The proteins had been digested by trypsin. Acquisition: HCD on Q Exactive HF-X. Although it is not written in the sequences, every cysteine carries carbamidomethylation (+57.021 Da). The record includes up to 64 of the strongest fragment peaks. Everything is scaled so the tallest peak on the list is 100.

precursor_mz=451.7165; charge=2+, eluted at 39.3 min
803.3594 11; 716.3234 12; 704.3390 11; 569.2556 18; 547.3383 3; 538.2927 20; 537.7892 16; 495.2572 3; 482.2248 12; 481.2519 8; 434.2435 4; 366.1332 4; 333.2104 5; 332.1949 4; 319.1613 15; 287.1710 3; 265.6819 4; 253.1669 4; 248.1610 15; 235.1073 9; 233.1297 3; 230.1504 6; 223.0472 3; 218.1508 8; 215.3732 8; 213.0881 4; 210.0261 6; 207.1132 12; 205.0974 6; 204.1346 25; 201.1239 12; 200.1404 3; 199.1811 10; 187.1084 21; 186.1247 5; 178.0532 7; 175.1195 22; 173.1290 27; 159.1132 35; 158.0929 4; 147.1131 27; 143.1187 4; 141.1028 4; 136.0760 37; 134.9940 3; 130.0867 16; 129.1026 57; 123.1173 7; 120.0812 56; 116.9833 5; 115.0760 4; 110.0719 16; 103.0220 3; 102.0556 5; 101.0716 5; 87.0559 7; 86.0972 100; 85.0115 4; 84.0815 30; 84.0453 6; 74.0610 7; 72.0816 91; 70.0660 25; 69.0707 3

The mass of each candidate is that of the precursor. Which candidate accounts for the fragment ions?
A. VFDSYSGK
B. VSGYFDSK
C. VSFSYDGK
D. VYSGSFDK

C

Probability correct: 99%
What each peak is: {"y1+": 147.1131, "y2+": 204.1346, "y3+": 319.1613, "y4+": 482.2248, "y5+": 569.2556, "y6+": 716.3234, "y7+": 803.3594, "b2+": 187.1084, "y1-H2O+": 129.1026, "y1-NH3+": 130.0867, "y2-H2O+": 186.1247, "a2+": 159.1132, "internal SF-CO": 207.1132, "internal SF": 235.1073, "immonium V": 72.0816, "immonium K-NH3": 84.0815, "immonium F": 120.0812, "immonium Y": 136.0760}